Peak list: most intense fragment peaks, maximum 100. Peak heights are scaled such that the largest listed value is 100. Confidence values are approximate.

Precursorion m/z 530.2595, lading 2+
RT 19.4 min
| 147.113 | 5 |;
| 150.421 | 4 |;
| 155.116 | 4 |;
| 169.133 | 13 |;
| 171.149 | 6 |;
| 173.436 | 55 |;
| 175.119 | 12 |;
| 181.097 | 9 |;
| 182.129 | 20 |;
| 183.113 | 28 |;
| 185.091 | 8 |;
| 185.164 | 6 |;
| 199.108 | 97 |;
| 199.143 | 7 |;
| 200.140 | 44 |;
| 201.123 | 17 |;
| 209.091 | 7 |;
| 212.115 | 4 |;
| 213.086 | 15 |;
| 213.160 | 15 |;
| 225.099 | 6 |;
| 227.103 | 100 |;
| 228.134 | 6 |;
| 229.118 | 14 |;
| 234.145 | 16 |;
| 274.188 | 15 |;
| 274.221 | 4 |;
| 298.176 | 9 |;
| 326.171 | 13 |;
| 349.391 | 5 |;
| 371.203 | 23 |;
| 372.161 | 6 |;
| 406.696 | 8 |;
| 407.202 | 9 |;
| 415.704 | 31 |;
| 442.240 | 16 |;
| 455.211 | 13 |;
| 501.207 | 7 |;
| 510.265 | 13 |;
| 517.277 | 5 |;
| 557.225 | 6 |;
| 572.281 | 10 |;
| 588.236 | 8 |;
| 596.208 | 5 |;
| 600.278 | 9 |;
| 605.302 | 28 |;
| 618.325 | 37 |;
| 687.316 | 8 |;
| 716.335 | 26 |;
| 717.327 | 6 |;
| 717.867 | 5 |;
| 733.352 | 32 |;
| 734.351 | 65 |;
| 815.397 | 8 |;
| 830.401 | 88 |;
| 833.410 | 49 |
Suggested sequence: (+26)-EAVEYAHSK
Confidence: probable, 85%
Could also be: another sequence or form (outside chance, 15%)
PTMs: an acetaldehyde adduct on the N-terminus; Theoretical neutral mass: 1058.5033 Da; Matched intensity: 48%; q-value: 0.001; Source protein: Fructose-1,6-bisphosphate aldolase (fba, Q188J1); Residues: 119-127; Taxon: Clostridioides difficile; Residues the ladder does not order: E1-A2
Assigned peaks: 147.113 is y1; 199.108 is a2; 201.123 is int. VE-CO; 209.091 is b2-H2O; 225.099 is int. HS; 227.103 is b2; 229.118 is int. VE; 234.145 is y2; 298.176 is a3; 326.171 is b3; 371.203 is y3; 442.240 is y4; 455.211 is b4; 501.207 is int. EYAH; 605.302 is y5; 716.335 is y6-H2O; 717.327 is y6-NH3; 734.351 is y6; 815.397 is y7-H2O; 833.410 is y7

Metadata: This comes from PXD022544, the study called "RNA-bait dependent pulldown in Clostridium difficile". The sample was obtained from Clostridioides difficile 630. The sample: strain: 630; material: cell lysate; extract: RNA-bait pull-down eluate (streptavidin beads). Proteins were subjected to digestion with trypsin. MS2 spectra: HCD, acquired on Orbitrap Fusion.